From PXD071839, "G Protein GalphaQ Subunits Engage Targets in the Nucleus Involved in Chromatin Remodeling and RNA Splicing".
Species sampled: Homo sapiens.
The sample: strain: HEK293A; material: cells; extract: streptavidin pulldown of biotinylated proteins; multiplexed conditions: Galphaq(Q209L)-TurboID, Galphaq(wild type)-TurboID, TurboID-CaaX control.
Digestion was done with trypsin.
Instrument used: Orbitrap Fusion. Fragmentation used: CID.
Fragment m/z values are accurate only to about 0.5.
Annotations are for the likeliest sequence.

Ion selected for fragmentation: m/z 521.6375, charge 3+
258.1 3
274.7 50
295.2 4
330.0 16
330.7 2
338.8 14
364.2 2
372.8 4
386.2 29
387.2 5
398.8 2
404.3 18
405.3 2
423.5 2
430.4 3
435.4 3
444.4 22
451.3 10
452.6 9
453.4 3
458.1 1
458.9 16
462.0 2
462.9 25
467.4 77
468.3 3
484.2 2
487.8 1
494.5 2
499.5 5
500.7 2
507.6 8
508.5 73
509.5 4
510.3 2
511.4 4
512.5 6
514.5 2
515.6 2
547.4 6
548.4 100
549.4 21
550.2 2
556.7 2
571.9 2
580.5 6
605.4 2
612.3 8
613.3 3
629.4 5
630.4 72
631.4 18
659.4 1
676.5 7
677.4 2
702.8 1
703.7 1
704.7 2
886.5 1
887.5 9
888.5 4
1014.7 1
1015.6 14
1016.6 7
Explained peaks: 274.7 y2²⁺, 338.8 y3²⁺, 364.2 b4²⁺, 404.3 b1, 405.3 b1 isotope, 435.4 b5-H2O²⁺, 444.4 b5²⁺, 451.3 y1, 467.4 y5²⁺, 508.5 b6²⁺, 548.4 y2, 549.4 y2 isotope, 580.5 y7²⁺, 630.4 b3, 631.4 b3 isotope, 676.5 y3, 677.4 y3 isotope, 887.5 b5, 888.5 b5 isotope, 1015.6 b6, 1016.6 b6 isotope
Proposed peptides:
1. (tmtpro)-VPEPC(cam)QPK(tmtpro) (0.95)
Monoisotopic mass: 1561.8783 Da
Intensity explained: 72%
Backbone bonds with an ion: 6 of 7
Neutral mass: 1561.891 Da